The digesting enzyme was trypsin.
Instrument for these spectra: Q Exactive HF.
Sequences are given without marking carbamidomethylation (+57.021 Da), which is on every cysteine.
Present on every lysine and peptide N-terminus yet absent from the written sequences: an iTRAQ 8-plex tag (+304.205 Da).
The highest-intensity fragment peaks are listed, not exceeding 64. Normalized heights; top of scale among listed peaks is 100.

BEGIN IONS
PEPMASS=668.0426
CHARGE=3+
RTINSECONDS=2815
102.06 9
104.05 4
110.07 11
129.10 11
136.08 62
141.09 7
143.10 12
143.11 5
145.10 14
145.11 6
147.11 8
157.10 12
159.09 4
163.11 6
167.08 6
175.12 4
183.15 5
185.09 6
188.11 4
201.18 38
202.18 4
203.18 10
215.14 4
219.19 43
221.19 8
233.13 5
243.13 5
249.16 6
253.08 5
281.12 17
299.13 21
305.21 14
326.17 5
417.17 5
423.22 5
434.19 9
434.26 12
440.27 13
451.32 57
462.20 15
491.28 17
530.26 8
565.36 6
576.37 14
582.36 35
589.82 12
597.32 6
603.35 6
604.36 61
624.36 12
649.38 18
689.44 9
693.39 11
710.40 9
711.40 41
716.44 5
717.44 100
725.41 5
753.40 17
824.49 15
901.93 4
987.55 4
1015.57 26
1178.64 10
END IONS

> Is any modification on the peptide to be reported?
Modifications to report: none.

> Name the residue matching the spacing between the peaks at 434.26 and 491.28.
A gap of 57.02 fits glycine (G), residue mass 57.02.

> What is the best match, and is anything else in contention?
EGLIPSNYIEMK (confident, 99%)

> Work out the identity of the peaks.
717.44 is b4, 136.08 is imm. Y, 604.36 is b3, 451.32 is y1, 711.40 is y3, 582.36 is y2, 1015.57 is b7, 299.13 is int. PSN, 281.12 is int. PSN-H2O, 491.28 is b2, 462.20 is int. PSNY, 824.49 is y4, 576.37 is a3, 434.26 is b1, 157.10 is int. PS-CO, 693.39 is y3-H2O, 1178.64 is b8, 102.06 is imm. E, 689.44 is a4, 167.08 is int. PS-H2O, 185.09 is int. PS, 243.13 is int. IE, 104.05 is imm. M, 215.14 is int. IE-CO, 987.55 is y5

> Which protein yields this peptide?
Protein E(Sev)2B (C7M84_014523, A0A3R7M533), residues 288 to 299.

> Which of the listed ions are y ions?
y1, y2, y3, y4 and y5.